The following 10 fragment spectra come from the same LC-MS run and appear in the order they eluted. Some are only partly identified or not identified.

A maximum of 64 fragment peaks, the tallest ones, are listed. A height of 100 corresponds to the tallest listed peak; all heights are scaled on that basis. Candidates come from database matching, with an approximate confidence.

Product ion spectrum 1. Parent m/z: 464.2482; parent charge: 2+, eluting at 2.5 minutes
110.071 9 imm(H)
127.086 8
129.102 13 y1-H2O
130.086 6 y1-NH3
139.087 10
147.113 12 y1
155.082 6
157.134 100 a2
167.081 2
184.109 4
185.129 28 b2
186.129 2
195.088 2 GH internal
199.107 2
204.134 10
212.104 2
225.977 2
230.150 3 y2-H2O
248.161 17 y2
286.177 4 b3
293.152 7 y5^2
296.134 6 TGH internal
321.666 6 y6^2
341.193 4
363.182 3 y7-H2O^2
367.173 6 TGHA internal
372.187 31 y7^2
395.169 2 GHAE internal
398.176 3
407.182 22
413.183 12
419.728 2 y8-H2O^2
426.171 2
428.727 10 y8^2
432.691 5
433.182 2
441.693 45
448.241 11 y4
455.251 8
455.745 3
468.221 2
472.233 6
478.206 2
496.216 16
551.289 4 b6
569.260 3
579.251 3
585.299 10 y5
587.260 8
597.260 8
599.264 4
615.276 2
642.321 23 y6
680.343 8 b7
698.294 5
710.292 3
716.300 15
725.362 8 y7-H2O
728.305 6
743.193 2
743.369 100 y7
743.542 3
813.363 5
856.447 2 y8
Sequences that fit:
* AITGHAETK (0.99)
Monoisotopic mass: 926.4821 Da | Backbone bonds with an ion: 8 of 8 | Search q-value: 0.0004

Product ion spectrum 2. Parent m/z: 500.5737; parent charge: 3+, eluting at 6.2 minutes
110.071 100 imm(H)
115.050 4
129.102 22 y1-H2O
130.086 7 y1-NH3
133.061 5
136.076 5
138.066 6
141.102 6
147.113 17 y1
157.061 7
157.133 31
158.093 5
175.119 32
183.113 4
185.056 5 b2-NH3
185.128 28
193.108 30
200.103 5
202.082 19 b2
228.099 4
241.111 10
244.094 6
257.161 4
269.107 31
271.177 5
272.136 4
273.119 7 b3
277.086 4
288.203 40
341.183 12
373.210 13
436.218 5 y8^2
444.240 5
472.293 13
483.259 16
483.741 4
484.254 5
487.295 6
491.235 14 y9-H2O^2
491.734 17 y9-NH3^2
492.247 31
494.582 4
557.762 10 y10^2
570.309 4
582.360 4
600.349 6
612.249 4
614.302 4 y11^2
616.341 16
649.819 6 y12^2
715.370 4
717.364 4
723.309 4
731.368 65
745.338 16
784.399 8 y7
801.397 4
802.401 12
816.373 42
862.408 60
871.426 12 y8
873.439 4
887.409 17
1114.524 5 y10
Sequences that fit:
* SNALDQSSGHLNEK (0.90)
Monoisotopic mass: 1498.7012 Da | Backbone bonds with an ion: 6 of 13 | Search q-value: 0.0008

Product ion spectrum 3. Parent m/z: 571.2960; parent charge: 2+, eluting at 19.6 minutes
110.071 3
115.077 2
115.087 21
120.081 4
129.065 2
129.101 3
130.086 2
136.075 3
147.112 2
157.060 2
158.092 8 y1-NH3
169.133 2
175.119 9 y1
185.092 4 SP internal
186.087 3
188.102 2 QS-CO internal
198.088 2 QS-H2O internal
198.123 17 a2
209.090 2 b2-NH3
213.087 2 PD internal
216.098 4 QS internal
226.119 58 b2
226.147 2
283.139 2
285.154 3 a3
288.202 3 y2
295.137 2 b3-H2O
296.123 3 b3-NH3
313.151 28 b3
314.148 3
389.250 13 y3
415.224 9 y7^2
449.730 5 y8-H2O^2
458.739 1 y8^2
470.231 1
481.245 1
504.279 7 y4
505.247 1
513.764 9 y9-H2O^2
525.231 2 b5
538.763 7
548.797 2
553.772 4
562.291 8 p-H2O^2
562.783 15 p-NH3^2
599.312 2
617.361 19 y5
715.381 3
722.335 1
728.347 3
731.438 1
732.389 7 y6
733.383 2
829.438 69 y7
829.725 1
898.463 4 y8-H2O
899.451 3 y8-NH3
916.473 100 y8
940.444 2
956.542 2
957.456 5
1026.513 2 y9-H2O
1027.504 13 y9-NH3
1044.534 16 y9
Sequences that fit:
* PQSPDIDTLR (0.99)
Monoisotopic mass: 1140.5775 Da | Backbone bonds with an ion: 9 of 9 | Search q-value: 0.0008

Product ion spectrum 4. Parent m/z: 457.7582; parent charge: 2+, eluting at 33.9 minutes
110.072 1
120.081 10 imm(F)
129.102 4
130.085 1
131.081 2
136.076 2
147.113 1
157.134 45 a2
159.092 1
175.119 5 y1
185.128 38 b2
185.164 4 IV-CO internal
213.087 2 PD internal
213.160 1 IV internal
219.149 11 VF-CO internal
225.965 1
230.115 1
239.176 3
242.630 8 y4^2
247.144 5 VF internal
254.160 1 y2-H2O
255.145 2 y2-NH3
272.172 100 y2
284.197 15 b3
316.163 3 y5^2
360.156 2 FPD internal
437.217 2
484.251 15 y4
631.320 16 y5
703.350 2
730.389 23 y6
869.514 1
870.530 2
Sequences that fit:
* AIVFPDPR (0.98)
Monoisotopic mass: 913.5022 Da | Backbone bonds with an ion: 5 of 7 | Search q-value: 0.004 | Protein match: Histone deacetylase complex subunit SAP18 (sap18, A0A2U9AVJ5)

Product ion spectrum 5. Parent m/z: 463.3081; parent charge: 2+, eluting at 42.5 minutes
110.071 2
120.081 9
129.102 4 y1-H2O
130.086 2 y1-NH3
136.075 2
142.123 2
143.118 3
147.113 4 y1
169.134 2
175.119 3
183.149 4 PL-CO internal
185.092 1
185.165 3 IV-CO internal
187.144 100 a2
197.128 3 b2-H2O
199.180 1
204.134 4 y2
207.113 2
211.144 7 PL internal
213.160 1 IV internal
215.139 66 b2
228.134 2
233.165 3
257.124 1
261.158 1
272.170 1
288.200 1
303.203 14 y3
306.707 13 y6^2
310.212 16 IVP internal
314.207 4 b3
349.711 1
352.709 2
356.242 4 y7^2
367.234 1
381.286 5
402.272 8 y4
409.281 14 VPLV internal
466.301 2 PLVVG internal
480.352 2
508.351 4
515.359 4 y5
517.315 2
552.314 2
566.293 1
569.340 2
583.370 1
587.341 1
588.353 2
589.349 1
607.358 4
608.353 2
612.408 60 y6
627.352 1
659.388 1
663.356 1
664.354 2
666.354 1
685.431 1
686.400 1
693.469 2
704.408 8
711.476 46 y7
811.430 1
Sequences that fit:
* TIVPLVVGK (0.99)
Monoisotopic mass: 924.6008 Da | Backbone bonds with an ion: 7 of 8 | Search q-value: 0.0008

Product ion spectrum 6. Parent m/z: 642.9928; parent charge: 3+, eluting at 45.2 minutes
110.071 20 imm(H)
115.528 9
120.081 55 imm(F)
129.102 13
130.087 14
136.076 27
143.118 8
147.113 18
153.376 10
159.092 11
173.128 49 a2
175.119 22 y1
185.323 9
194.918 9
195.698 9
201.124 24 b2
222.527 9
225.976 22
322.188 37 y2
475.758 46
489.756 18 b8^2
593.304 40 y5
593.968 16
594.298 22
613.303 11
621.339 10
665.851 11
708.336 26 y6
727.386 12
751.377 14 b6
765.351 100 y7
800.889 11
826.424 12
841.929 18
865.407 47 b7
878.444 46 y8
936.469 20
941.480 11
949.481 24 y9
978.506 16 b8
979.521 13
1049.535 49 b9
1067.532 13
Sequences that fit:
* LSQH(cam)LDNLAIGDGVDFR (0.55)
* LSQHLD(cam)NLAIGDGVDFR (0.10)
* (cam)-LSQHLDNLAIGDGVDFR (0.10)

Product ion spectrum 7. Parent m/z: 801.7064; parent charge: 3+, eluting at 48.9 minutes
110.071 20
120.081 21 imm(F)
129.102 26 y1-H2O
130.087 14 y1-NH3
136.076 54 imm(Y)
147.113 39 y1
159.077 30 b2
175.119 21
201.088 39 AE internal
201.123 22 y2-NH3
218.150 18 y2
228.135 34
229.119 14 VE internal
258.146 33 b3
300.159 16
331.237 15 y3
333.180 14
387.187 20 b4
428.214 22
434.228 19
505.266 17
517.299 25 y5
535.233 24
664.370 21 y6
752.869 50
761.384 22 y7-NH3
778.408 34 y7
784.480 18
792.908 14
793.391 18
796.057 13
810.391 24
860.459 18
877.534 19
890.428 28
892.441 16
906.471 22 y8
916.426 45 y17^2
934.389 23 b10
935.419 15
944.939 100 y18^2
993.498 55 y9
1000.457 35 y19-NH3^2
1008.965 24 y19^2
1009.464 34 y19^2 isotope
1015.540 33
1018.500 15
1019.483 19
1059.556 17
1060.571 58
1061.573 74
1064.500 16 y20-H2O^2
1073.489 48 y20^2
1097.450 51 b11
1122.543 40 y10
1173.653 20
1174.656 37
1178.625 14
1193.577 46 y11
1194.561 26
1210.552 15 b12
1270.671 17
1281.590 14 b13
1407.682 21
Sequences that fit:
* TGVEQGPDAGYLAESQNFGELAK with a sodium ion in place of a proton (+21.982 Da) (unlocalised) (0.90)

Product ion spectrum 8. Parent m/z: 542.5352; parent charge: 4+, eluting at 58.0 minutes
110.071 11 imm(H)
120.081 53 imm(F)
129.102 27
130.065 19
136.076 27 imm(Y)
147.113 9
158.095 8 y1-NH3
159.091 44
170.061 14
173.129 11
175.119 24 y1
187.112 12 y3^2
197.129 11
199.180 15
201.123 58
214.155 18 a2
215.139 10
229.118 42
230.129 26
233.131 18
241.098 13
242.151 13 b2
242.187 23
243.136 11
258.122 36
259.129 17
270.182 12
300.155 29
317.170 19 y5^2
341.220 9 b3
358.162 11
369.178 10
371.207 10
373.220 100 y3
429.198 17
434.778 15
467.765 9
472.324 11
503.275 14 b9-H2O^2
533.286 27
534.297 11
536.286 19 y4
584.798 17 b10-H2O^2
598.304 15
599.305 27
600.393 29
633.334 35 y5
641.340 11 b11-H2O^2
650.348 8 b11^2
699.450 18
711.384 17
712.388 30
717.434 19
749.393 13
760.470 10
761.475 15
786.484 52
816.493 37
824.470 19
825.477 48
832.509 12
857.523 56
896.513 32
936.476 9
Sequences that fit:
* QLVVFQGNHYLFSPYPTR isolated at M+1 (0.80)

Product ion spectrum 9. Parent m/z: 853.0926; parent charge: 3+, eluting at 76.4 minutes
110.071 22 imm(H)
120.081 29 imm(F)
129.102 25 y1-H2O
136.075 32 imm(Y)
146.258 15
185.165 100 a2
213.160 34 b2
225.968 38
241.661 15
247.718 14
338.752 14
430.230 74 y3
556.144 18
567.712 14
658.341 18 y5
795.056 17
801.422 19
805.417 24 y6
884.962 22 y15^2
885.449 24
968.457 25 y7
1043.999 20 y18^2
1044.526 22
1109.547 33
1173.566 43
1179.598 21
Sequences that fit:
* LVEEGFNPAHIGDPLYFLDPE(cam)K (0.40)

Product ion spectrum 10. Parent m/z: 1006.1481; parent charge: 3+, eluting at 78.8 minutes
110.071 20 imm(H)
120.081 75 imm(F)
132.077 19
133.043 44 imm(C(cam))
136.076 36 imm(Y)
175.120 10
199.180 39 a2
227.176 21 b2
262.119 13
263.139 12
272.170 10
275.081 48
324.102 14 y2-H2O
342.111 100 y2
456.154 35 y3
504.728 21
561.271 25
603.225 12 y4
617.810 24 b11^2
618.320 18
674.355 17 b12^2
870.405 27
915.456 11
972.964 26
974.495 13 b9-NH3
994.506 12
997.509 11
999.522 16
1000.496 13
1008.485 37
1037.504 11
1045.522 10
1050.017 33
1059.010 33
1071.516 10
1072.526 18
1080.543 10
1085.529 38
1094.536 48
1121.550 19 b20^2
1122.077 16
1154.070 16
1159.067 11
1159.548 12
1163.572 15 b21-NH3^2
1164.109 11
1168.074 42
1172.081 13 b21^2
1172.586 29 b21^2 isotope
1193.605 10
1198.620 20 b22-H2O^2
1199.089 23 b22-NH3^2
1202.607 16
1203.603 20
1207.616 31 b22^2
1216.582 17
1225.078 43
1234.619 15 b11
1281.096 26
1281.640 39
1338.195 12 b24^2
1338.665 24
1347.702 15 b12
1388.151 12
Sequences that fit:
* LIPPFHQASNELLLMVDHDATAFNC(cam)Y (0.90)
Monoisotopic mass: 3015.4259 Da | Backbone bonds with an ion: 8 of 25 | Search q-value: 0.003

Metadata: Biological source: Scophthalmus maximus. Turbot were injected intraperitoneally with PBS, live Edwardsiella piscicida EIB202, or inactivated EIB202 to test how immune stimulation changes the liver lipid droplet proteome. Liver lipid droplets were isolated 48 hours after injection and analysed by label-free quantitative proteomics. Sample details: material: liver lipid droplets; time: 48 hours post-injection; treatment: PBS injection (control). Peptides were produced with trypsin as the protease. How were the spectra acquired? On Q Exactive HF, using HCD.